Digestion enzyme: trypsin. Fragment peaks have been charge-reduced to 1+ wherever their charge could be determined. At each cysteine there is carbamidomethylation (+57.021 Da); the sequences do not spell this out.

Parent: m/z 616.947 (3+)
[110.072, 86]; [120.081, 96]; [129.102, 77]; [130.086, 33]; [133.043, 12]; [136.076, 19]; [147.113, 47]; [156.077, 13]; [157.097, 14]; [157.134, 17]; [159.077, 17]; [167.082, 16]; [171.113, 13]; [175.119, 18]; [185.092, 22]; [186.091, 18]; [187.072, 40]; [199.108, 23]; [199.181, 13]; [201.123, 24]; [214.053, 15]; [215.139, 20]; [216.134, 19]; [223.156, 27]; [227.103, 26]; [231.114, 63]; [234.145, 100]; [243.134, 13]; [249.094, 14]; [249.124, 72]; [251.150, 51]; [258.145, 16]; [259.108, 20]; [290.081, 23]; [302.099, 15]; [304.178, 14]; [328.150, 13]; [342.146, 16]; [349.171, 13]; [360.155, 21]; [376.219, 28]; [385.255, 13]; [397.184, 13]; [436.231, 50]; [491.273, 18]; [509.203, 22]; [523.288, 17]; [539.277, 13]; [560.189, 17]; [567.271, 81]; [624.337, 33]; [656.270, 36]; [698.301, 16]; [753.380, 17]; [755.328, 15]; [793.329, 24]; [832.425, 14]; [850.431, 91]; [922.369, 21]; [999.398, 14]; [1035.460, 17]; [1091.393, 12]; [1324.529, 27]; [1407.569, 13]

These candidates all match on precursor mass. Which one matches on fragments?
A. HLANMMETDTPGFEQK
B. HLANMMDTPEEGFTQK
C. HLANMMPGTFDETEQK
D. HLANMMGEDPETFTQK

Option D. Series b and y, matched ions: 5 for A, 7 for B, 5 for C and 11 for D.

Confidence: 99%
Marked peaks:
110.072 → H immonium
120.081 → F immonium
129.102 → y1-H2O
130.086 → y1-NH3
147.113 → y1
159.077 → GE-CO internal
187.072 → GE internal
199.108 → PE-CO internal
223.156 → a2
227.103 → PE internal
231.114 → TF-H2O internal
249.124 → TF internal
251.150 → b2
258.145 → y2-NH3
302.099 → GED internal
304.178 → b3-H2O
328.150 → PET internal
376.219 → y3
436.231 → b4
523.288 → y4
539.277 → a5
567.271 → b5
624.337 → y5
753.380 → y6
755.328 → b7
832.425 → y7-H2O
850.431 → y7
999.398 → b9